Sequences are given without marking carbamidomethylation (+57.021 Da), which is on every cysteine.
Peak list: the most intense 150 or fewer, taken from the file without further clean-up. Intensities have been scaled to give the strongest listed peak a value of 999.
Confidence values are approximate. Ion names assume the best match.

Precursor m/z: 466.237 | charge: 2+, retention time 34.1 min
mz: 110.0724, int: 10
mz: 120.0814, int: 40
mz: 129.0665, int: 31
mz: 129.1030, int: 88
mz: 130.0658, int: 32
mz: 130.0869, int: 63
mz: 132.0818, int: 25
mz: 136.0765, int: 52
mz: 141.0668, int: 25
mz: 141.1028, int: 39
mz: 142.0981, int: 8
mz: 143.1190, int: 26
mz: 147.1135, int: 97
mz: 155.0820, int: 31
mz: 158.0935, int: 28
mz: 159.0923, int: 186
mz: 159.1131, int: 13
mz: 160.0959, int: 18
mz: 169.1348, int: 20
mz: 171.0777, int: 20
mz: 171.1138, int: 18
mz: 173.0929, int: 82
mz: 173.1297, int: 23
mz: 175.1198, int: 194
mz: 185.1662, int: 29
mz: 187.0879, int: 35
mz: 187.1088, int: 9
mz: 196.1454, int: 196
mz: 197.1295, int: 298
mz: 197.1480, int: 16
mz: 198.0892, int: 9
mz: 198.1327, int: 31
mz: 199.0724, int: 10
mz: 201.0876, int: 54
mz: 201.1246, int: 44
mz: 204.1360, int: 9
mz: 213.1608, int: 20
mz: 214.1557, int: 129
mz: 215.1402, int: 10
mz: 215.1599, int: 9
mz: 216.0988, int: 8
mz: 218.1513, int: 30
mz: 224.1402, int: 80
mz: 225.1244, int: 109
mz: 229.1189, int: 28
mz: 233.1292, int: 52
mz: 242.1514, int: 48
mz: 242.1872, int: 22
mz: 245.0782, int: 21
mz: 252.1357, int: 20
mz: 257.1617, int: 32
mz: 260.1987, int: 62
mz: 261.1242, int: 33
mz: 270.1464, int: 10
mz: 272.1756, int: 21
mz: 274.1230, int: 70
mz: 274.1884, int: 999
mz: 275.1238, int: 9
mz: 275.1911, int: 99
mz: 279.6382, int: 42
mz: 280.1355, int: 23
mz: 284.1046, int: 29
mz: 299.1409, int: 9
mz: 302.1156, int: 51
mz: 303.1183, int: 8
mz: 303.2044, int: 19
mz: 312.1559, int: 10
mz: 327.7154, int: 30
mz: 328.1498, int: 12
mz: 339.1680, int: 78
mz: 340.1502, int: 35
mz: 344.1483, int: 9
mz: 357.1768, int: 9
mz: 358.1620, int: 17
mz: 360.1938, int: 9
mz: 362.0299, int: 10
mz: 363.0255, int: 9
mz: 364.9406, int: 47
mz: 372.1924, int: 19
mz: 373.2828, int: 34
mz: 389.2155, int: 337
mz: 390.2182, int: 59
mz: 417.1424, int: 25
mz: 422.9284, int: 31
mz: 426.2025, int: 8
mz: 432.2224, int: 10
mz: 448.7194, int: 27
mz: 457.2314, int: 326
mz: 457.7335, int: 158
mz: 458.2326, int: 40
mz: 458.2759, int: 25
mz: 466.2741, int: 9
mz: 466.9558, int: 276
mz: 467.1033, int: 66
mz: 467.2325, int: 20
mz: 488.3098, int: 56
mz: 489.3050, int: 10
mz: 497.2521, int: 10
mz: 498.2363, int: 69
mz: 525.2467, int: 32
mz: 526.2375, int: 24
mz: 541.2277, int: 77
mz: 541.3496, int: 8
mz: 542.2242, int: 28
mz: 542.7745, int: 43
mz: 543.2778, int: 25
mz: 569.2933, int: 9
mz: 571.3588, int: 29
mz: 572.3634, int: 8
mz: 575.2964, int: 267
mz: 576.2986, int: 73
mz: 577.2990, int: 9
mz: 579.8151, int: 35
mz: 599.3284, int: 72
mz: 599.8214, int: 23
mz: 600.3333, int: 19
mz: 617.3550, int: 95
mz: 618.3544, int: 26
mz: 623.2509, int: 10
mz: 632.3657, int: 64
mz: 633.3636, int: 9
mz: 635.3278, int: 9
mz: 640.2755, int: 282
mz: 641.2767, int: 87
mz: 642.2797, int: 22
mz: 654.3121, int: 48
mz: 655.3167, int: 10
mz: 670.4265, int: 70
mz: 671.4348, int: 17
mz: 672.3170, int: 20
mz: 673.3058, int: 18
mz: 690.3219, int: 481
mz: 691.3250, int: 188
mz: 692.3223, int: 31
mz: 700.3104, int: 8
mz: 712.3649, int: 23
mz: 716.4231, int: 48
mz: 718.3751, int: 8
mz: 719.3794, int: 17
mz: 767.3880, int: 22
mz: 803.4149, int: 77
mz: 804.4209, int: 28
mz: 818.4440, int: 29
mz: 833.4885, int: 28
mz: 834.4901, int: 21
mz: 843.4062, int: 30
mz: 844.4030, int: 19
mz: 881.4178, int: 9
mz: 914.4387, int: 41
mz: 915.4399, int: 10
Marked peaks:
175.1198: y1
274.1884: y2
389.2155: y3
575.2964: y4
690.3219: y5
803.4149: y6
242.1514: b2
357.1768: b3
158.0935: y1-NH3
257.1617: y2-NH3
372.1924: y3-NH3
279.6382: y4-NH3 2+
672.3170: y5-H2O
224.1402: b2-H2O
225.1244: b2-NH3
339.1680: b3-H2O
340.1502: b3-NH3
525.2467: b4-H2O
526.2375: b4-NH3
640.2755: b5-H2O
214.1557: a2
457.2314: p-H2O 2+
201.1246: internal LD-CO
229.1189: internal LD
302.1156: internal DW
417.1424: internal DWD
159.0923: imm. W
160.0959: imm. W iso1
215.1599: a2 iso1
275.1911: y2 iso1
303.1183: internal DW iso1
390.2182: y3 iso1
457.7335: p-H2O 2+ iso1
458.2326: p-H2O 2+ iso2
576.2986: y4 iso1
577.2990: y4 iso2
641.2767: b5-H2O iso1
642.2797: b5-H2O iso2
691.3250: y5 iso1
692.3223: y5 iso2
804.4209: y6 iso1
Potential peptides:
- QLDWDVR 80%
- QLDWN(deam)VR 10%
The evidence is split between these peptides.

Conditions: The origin of the sample is Homo sapiens. Proteolytic enzyme: trypsin. Fragmentation | HCD.